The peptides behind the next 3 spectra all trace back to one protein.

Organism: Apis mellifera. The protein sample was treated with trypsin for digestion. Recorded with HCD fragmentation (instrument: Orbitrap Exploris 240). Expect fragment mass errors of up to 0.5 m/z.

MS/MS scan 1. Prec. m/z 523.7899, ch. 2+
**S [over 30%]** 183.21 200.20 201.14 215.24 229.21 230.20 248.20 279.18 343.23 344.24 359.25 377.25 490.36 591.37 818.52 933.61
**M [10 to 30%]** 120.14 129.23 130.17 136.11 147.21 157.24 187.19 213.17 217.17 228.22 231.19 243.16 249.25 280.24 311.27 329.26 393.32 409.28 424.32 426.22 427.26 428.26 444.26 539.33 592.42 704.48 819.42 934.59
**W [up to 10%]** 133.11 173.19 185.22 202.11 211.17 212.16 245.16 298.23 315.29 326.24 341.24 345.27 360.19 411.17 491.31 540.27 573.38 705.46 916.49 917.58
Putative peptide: LDNITLETK
Match confidence: almost certain
Competing matches: none close
Interpreted peaks: y1-H2O+ (129.23), y1+ (147.21), a2+ (201.14), b2-H2O+ (211.17), b2+ (229.21), y2+ (248.20), a3+ (315.29), b3-NH3+ (326.24), b3+ (343.23), y3-H2O+ (359.25), y3+ (377.25), y4+ (490.36), y4+ 13C (491.31), b5-H2O+ (539.33), y5-H2O+ (573.38), y5+ (591.37), y5+ 13C (592.42), y6+ (704.48), y6+ 13C (705.46), y7+ (818.52), y7+ 13C (819.42), y8-NH3+ (916.49), y8+ (933.61), y8+ 13C (934.59)

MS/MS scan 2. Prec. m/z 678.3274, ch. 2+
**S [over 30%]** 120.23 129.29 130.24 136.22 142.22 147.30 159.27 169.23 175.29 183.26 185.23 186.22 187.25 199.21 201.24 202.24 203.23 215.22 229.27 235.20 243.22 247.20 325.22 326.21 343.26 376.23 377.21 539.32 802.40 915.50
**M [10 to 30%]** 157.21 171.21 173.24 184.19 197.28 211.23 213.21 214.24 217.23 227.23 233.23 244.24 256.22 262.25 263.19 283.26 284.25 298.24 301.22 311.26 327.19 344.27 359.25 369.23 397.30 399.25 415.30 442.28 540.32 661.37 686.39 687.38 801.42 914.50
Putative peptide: [Acetyl]-VSNVIDFYNDK
Match confidence: almost certain
Competing matches: none close
Interpreted peaks: Imm-F (120.23), y1-H2O+ (129.29), Imm-Y (136.22), b1+ (142.22), y1+ (147.30), a2+ (201.24), b2-H2O+ (211.23), b2+ (229.27), y2+ (262.25), b3-H2O+ (325.22), b3+ (343.26), y3-NH3+ (359.25), y3+ (376.23), b4+ (442.28), y4+ (539.32), y5+ (686.39), y6+ (801.42), y7+ (914.50)

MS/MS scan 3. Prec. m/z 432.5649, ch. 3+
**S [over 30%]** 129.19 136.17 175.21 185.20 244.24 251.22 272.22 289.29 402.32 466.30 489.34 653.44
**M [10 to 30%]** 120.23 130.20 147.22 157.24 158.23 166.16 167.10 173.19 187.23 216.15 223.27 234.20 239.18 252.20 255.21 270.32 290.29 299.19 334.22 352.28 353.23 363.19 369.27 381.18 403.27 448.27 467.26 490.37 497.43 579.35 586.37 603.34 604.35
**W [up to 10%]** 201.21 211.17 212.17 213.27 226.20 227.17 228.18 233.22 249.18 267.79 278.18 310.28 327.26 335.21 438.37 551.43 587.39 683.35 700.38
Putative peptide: LHTNINNSLNR
Match confidence: almost certain
Competing matches: none close
Interpreted peaks: y1+ (175.21), a2+ (223.27), b2-H2O+ (233.22), b2+ (251.22), y2-NH3+ (272.22), y2+ (289.29), b3-H2O+ (334.22), b3+ (352.28), y3+ (402.32), y3+ 13C (403.27), b4+ (466.30), b4+ 13C (467.26), y4+ (489.34), y4+ 13C (490.37), b5+ (579.35), y5+ (603.34), y5+ 13C (604.35)

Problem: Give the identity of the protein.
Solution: Fatty acyl-CoA reductase (LOC725187, A0A7M6UQ04).

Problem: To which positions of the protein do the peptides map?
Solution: VSNVIDFYNDK (2-12), LDNITLETK (186-194), LHTNINNSLNR (380-390).

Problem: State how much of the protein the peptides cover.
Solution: The covered part amounts to 31 of 507 residues (6%).